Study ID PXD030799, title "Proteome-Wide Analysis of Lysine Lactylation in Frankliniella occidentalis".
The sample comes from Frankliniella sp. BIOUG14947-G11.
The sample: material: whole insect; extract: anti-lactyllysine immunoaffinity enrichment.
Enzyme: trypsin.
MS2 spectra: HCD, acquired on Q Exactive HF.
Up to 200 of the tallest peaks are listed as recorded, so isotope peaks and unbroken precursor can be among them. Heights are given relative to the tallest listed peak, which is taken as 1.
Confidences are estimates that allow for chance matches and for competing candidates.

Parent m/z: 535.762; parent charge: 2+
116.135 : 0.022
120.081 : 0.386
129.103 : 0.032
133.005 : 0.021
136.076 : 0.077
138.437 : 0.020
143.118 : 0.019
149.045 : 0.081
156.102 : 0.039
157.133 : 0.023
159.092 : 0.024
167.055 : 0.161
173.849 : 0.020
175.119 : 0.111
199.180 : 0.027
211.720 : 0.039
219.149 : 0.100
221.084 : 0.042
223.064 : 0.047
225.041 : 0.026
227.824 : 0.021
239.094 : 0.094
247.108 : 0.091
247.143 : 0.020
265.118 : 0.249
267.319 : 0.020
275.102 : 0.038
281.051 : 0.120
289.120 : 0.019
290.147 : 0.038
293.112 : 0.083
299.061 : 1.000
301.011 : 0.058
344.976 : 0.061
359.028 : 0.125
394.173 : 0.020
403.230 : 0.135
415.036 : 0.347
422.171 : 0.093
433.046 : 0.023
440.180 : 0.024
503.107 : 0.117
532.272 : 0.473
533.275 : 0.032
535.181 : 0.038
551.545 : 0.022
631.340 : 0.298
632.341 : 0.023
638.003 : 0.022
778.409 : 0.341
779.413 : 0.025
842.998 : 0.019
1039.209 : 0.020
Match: EYFVELDR
Confidence: confident
Modified residues: none
Formula: C49H71N11O16
Monoisotopic mass: 1069.5080 Da
Bonds covered: 6 of 7
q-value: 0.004
Neutral mass: 1069.509 Da
Residues the ladder does not order: E1-Y2
Assignments: 120.081 = immonium F | 136.076 = immonium Y | 175.119 = y1 | 219.149 = internal-FV-CO | 247.143 = internal-FV | 265.118 = a2 | 275.102 = b2-H2O | 290.147 = y2 | 293.112 = b2 | 403.230 = y3 | 422.171 = b3-H2O | 440.180 = b3 | 532.272 = y4 | 533.275 = y4 isotope | 631.340 = y5 | 632.341 = y5 isotope | 778.409 = y6 | 779.413 = y6 isotope